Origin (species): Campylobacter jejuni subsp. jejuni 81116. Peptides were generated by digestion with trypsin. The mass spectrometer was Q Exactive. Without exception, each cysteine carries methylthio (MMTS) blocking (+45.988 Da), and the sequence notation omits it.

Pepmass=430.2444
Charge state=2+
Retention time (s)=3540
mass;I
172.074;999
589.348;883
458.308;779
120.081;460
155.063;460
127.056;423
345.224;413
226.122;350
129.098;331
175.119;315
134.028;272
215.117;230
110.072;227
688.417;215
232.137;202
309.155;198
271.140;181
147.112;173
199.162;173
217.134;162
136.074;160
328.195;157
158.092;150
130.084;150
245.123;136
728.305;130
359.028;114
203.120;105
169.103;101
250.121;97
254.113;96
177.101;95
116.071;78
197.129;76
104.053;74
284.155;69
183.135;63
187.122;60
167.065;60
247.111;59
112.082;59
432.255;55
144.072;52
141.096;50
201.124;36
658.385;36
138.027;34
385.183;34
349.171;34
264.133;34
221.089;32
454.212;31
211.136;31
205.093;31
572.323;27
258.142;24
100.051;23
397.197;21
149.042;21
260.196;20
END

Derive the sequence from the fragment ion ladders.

Precursor record: m/z 430.2444 | charge 2+ | neutral mass 858.474 Da.

Beginning at water plus a proton (19.018), read the y ions from the C-terminus:
y1 175.119: +156.101 = R
y2 232.137: +57.018 = G
y3 345.224: +113.087 = L/I
y4 458.308: +113.084 = L/I
y5 589.348: +131.040 = M
y6 688.417: +99.069 = V
Delta (MH+ - last y): 171.06 = a gap (could be G + N, in either order)

Series: b; read from: N-terminus; start: a proton (1.007):
b2 172.074: +171.067 = a gap (could be G + N, in either order)
b3 271.140: +99.066 = V

That gives [gap 171.067]VMLLGR; these steps do not settle the rest. L is written for L/I.

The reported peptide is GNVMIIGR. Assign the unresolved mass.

- GN: calculated 171.064, observed 171.067
Whole peptide: calculated 858.475 Da, measured 858.474.

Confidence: 99%
Identified fragments:
ion	m/z
imm. M	104.053
y1-NH3	158.092
b2	172.074
y1	175.119
y2	232.137
b3-NH3	254.113
b3	271.140
y3-NH3	328.195
y3	345.224
y4	458.308
y5-NH3	572.323
y5	589.348
y6	688.417